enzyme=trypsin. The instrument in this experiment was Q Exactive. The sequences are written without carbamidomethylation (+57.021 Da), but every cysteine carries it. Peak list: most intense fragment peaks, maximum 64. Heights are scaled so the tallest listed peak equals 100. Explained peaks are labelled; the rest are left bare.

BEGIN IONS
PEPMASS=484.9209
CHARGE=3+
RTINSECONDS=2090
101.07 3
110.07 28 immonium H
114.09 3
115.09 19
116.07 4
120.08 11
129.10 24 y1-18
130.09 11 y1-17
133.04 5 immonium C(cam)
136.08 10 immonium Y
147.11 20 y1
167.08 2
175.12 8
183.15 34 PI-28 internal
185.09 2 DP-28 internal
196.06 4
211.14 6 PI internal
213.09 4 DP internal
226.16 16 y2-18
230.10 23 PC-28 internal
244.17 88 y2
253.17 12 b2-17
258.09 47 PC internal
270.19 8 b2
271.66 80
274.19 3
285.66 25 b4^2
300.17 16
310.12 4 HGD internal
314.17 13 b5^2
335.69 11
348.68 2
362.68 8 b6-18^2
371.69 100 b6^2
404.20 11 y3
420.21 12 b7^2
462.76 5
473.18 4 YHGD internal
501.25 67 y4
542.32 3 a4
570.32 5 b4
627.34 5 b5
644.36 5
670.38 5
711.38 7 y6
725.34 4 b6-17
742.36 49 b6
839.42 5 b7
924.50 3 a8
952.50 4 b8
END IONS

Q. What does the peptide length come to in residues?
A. Number of residues: 12.

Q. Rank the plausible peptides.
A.
* LRYHGDPIPCPK (0.99)